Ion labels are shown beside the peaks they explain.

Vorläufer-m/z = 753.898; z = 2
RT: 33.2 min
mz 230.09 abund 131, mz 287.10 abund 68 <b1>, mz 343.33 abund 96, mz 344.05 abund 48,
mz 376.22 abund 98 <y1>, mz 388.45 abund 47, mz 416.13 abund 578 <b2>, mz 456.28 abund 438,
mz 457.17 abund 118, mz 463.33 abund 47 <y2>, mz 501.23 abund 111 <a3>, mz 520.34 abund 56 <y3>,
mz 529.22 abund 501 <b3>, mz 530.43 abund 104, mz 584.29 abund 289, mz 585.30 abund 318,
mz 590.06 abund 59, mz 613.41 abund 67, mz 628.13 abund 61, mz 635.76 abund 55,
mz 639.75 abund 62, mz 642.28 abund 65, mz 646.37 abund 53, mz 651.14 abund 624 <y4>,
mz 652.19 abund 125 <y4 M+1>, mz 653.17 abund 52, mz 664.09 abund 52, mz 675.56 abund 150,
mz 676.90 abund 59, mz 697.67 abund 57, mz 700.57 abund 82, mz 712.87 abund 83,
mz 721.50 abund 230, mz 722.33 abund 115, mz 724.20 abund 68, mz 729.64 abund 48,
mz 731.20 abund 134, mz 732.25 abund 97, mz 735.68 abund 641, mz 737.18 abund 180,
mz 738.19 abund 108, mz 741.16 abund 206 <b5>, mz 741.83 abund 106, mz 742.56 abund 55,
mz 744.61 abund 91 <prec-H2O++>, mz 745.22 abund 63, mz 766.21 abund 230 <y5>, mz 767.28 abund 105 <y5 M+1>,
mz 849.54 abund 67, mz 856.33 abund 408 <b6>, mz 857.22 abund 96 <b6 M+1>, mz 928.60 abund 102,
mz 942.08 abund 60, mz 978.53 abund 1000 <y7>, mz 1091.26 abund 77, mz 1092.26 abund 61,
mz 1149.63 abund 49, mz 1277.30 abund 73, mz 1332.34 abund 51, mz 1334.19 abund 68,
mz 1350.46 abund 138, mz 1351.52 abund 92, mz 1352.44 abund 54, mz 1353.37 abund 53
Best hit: [TMT6plex]-GEIPDDMGSK[TMT6plex]
P(correct): 0.99
Explained intensity: 45%
Cleavages seen: 8 of 9
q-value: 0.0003
Taxon: Homo sapiens
Measured neutral mass: 1505.781 Da
Order not shown by the fragments: P4-D5

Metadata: Sample from Homo sapiens. Conditions of this sample: material: cells (streptavidin-enriched proximity-labeled proteins); genotype: doxycycline-inducible AT1R-APEX overexpression; extract: biotin-streptavidin enrichment; method: TMT multiplexed labeling, Orbitrap. Digestion: trypsin. Tandem mass spectra were obtained by CID. Low-resolution MS/MS; allow 0.5 m/z on fragment masses.